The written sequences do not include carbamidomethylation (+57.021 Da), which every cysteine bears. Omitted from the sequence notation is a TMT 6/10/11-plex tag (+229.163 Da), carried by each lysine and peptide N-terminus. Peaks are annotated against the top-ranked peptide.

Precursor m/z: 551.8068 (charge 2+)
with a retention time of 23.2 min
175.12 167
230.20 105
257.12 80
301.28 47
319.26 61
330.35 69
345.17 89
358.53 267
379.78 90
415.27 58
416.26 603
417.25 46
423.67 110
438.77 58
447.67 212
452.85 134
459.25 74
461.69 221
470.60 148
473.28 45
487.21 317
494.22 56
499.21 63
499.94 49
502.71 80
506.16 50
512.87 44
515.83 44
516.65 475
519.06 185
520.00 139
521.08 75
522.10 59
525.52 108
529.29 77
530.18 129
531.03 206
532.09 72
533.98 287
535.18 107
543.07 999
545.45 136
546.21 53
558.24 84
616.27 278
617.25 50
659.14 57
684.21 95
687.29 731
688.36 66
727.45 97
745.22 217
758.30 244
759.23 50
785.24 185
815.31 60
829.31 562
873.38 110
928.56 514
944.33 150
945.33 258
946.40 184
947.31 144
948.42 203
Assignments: y1 +R at 175.12, y3 +AV at 345.17, y4 +A at 416.26, y5 +E at 545.45, y6 +A at 616.27, y7 +E at 745.22, b2 +QE at 487.21, b3 +A at 558.24, b4 +E at 687.29, b5 +A at 758.30, b6 +A at 829.31, b7 +V at 928.56, y2-NH3 at 257.12, a1 at 330.35, a2 at 459.25, a3 at 530.18, precursor-H2O²⁺ at 543.07, y4+i at 417.25, y6+i at 617.25, b4+i at 688.36, b5+i at 759.23
Proposed peptide: QEAEAAVR
Est. probability: 99%
Modifications: only the fixed ones
Bond coverage: 7 of 7
Protein match: DnaJ homolog subfamily C member 11 (Dnajc11, Q5U458)
Order taken from the database: none

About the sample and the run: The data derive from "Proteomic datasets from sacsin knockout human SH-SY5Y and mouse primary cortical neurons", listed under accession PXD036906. Source organism: Mus musculus. Peptides were produced with trypsin as the protease. Fragmented by CID. Fragment tolerance: 0.5 m/z.